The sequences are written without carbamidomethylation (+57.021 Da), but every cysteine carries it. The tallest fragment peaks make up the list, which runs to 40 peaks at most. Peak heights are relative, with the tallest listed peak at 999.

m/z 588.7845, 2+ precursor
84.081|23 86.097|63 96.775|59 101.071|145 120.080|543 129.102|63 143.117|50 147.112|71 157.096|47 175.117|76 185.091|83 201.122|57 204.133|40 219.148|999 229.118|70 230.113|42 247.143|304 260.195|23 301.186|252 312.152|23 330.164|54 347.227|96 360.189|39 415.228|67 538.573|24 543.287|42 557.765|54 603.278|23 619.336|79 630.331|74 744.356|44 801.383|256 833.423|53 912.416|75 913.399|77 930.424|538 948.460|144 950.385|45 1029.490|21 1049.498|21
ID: FVEGNSQNPGK
Est. probability: 99%
Next best: none found
PTMs: none
Error: -2.3 ppm
Cleavages seen: 9 of 10
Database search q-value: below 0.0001
Order not shown by the fragments: N5-S6
Marked peaks:
84.081|23 [imm. K-NH3] 86.097|63 [unassigned] 96.775|59 [unassigned] 101.071|145 [imm. Q] 120.080|543 [imm. F] 129.102|63 [y1-H2O] 143.117|50 [unassigned] 147.112|71 [y1] 157.096|47 [unassigned] 175.117|76 [unassigned] 185.091|83 [unassigned] 201.122|57 [internal VE-CO] 204.133|40 [y2] 219.148|999 [a2] 229.118|70 [internal VE] 230.113|42 [unassigned] 247.143|304 [b2] 260.195|23 [unassigned] 301.186|252 [y3] 312.152|23 [unassigned] 330.164|54 [unassigned] 347.227|96 [unassigned] 360.189|39 [unassigned] 415.228|67 [y4] 538.573|24 [unassigned] 543.287|42 [y5] 557.765|54 [unassigned] 603.278|23 [unassigned] 619.336|79 [unassigned] 630.331|74 [unassigned] 744.356|44 [y7] 801.383|256 [y8] 833.423|53 [unassigned] 912.416|75 [y9-H2O] 913.399|77 [y9-NH3] 930.424|538 [y9] 948.460|144 [unassigned] 950.385|45 [unassigned] 1029.490|21 [y10] 1049.498|21 [unassigned]

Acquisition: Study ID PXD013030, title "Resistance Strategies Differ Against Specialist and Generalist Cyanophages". The peptides result from digestion with trypsin. Spectra were recorded on Q Exactive using HCD fragmentation.